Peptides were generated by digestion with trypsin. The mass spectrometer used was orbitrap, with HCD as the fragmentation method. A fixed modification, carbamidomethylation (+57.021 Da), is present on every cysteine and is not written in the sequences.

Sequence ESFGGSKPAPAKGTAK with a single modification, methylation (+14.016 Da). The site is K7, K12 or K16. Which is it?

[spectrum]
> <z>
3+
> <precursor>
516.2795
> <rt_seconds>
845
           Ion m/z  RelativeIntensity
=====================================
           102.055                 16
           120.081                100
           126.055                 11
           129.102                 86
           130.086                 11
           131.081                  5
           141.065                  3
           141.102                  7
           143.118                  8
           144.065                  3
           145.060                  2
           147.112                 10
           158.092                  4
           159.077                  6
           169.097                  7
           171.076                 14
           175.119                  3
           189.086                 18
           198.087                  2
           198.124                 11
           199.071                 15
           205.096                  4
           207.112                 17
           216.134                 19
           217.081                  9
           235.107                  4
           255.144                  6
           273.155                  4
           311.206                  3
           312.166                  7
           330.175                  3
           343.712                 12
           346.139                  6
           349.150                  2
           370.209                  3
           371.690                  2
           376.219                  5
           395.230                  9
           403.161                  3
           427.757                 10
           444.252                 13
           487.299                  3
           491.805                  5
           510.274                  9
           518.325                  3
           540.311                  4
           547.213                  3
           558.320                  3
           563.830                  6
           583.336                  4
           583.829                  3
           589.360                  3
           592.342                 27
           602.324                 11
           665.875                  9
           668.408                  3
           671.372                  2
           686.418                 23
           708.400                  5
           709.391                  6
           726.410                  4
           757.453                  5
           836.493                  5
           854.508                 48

y1 at 147.112 and y4 at 376.219 can be explained by K12 but not by K16. The ions y7 2+ at 343.712, y7 at 686.418 and y9 at 854.508 fit K12 and not K7. With the modification at K12, the peptide reads ESFGGSKPAPAK(me)GTAK.

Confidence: good
Marked peaks:
- a1, 102.055
- immonium F, 120.081
- y1-H2O, 129.102
- y1-NH3, 130.086
- internal GT-CO, 131.081
- internal GT-H2O, 141.065
- internal PA-CO, 141.102
- internal GS, 145.060
- y1, 147.112
- internal GT, 159.077
- internal PA, 169.097
- a2, 189.086
- internal SK-H2O, 198.124
- b2-H2O, 199.071
- internal FG, 205.096
- internal SF-CO, 207.112
- internal SK, 216.134
- b2, 217.081
- internal SF, 235.107
- internal GSK-H2O, 255.144
- internal GSK, 273.155
- internal PAK(me), 311.206
- internal GGSK, 330.175
- y7 2+, 343.712
- b3-H2O, 346.139
- internal SFGG, 349.150
- internal GSKP, 370.209
- y4, 376.219
- y13 3+, 395.230
- b4-H2O, 403.161
- y9 2+, 427.757
- y14 3+, 444.252
- y10 2+, 491.805
- prec-H2O 3+, 510.274
- y5, 518.325
- internal PAK(me)GTA, 540.311
- b6-H2O, 547.213
- y12 2+, 563.830
- y13-H2O 2+, 583.336
- y13-NH3 2+, 583.829
- y6, 589.360
- y13 2+, 592.342
- y14 2+, 665.875
- y7-H2O, 668.408
- y7, 686.418
- y15 2+, 709.391
- y8, 757.453
- y9-H2O, 836.493
- y9, 854.508